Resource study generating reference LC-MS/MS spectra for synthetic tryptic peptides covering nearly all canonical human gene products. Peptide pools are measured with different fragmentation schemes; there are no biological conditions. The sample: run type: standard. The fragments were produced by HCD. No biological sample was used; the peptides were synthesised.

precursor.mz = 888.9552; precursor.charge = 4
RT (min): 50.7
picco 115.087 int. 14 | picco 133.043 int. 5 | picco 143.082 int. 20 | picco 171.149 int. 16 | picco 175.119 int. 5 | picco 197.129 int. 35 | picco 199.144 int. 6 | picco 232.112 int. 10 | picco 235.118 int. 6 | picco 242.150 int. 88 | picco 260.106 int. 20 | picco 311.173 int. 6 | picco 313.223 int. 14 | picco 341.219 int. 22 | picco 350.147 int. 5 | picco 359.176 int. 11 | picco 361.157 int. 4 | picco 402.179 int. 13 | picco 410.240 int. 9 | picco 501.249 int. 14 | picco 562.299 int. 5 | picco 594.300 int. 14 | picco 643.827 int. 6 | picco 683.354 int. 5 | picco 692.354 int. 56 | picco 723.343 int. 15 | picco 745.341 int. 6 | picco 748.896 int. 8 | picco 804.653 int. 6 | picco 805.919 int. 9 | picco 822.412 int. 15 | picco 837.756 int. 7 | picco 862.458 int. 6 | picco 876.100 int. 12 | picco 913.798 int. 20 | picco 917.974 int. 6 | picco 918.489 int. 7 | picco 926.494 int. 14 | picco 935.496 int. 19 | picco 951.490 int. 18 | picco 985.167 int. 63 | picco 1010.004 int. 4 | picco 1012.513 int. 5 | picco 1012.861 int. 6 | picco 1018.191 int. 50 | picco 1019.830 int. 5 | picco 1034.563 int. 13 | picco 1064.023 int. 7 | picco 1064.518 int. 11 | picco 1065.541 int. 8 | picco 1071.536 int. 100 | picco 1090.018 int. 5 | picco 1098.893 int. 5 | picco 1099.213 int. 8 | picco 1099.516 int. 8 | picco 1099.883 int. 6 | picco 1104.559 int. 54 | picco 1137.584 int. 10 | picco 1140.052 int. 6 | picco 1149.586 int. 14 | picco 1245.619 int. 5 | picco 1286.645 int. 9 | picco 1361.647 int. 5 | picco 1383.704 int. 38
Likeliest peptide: AAVVC[+57.0215]VTLLDRLDC[+57.0215]DQINLPHDVLVEYQQR
Confidence in the match: almost certain
Modified residues: carbamidomethylation on C5 and carbamidomethylation on C14
Theoretical neutral mass: 3551.7865 Da
Intensity explained: 84%
Bond coverage: 23 of 29
Observed mass: 3551.792 Da
Order not shown by the fragments: R11-D13, C14-D15, Y27-Q29
Ions assigned: 175.119 (y1); 594.300 (y4); 723.343 (y5); 822.412 (y6); 935.496 (y7); 1034.563 (y8); 1149.586 (y9); 1286.645 (y10); 643.827 (y10^2+); 1383.704 (y11); 692.354 (y11^2+); 748.896 (y12^2+); 805.919 (y13^2+); 862.458 (y14^2+); 926.494 (y15^2+); 1064.023 (y17^2+); 837.756 (y20^3+); 876.100 (y21^3+); 913.798 (y22^3+); 951.490 (y23^3+); 985.167 (y24^3+); 1018.191 (y25^3+); 1071.536 (y26^3+); 1104.559 (y27^3+); 1137.584 (y28^3+); 143.082 (b2); 242.150 (b3); 341.219 (b4); 501.249 (b5); 917.974 (y15-NH3^2+); 683.354 (b7-H2O); 115.087 (a2); 313.223 (a4); 171.149 (int VV-CO); 199.144 (int VV); 232.112 (int VC[+57.0215]-CO); 235.118 (int PH); 260.106 (int VC[+57.0215]); 350.147 (int PHD); 359.176 (int VVC[+57.0215]); 361.157 (int C[+57.0215]VT); 562.299 (int PHDVL); 133.043 (imm. C(cam)); 1064.518 (y17^2+ isotope)